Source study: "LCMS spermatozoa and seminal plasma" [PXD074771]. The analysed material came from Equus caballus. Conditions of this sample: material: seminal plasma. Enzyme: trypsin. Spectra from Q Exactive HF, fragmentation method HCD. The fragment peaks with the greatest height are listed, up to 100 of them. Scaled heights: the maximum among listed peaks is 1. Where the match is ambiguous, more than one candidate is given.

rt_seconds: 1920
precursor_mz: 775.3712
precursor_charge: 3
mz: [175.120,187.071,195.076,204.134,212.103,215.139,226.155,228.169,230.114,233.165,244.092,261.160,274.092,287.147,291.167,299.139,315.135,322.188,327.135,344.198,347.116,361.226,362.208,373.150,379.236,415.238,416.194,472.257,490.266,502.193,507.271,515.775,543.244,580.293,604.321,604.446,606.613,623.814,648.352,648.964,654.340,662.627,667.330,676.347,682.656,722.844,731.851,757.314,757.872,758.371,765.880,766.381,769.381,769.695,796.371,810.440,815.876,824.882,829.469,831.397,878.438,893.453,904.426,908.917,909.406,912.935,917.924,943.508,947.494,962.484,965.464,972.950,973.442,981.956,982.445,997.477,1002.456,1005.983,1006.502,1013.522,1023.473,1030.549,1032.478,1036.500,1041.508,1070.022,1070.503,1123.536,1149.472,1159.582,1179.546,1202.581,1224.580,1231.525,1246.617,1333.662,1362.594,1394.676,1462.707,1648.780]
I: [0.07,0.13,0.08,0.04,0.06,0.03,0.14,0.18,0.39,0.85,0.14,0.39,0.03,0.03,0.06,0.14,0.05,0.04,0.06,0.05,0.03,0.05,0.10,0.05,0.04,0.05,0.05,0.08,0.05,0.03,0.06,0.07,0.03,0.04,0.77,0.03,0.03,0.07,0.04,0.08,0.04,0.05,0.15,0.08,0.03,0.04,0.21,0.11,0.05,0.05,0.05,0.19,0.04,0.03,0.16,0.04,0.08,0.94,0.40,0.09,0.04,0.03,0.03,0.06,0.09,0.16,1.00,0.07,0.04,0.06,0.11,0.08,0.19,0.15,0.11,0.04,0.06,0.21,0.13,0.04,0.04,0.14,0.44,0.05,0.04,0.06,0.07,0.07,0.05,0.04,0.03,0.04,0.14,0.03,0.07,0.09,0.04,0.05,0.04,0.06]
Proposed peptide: FITQWGEESSESNPKPGQFR
Certainty: 99%
Modified residues: none
Molecular formula: C103H150N28O34
Monoisotopic mass: 2323.0869 Da
Precursor mass error: +2.1 ppm
Intensity explained: 69%
Bond coverage: 16 of 19
Stretches of unproven order: F1-I2, P14-K15, G17-Q18
Fragment annotation: y1 (175.120); internal GE (187.071); internal NP (212.103); internal IT (215.139); internal PK (226.155); internal TQ (230.114); a2 (233.165); b2 (261.160); y2 (322.188); b3-18 (344.198); b3 (362.208); internal WGE (373.150); y7^2 (415.238); internal TQW (416.194); y8^2 (472.257); b4 (490.266); internal WGEE (502.193); y4 (507.271); y9^2 (515.775); y10^2 (580.293); y5 (604.321); y11^2 (623.814); a5 (648.352); y12^2 (667.330); b5 (676.347); y13-18^2 (722.844); y13^2 (731.851); precursor-17^3 (769.695); y14^2 (796.371); y15-18^2 (815.876); y15^2 (824.882); y7 (829.469); y16-18^2 (908.917); y16^2 (917.924); y8 (943.508); y17-18^2 (972.950); b8-18 (973.442); y17^2 (981.956); y9-17 (1013.522); y18-18^2 (1023.473); y9 (1030.549); y18^2 (1032.478); y10 (1159.582); y11 (1246.617); y12 (1333.662); y13 (1462.707)